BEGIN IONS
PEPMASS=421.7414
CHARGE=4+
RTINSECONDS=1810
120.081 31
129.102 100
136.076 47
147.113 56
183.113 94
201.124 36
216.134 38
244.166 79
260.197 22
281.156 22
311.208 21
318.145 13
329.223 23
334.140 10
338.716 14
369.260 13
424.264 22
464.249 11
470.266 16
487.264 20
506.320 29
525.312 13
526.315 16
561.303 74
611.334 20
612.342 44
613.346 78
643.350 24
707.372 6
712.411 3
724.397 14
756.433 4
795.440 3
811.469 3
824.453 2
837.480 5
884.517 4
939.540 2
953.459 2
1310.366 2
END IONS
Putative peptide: SKLPEKQQLAPGYPK
ID confidence: 99%
Mods: none
Monoisotopic mass: 1682.9356 Da
Error: +0.6 ppm
Intensity explained: 50%
Bonds covered: 8 of 14
Protein: Treacle protein (Tcof1, O08784)
Protein's organism: Mus musculus
Measured neutral mass: 1682.936 Da
Stretches of unproven order: S1-K2, P4-Q7, L9-A10, G12-Y13
Labelled peaks: {"y1-H2O": 129.102, "Imm-Y": 136.076, "y1": 147.113, "b2": 216.134, "y2": 244.166, "y5 2+": 281.156, "b3-H2O": 311.208, "PGY internal": 318.145, "b3": 329.223, "y4": 464.249, "b8 2+": 470.266, "y5": 561.303, "PEKQQL internal": 724.397, "b7": 811.469}

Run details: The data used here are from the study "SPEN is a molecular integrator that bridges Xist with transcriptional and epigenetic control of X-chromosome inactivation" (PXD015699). The material is from Mus musculus. Conditions of this sample: material: nuclear extract; extract: GFP-trap immunoprecipitate. The digesting enzyme was trypsin. Instrument used: Q Exactive HF-X. Fragmentation used: HCD.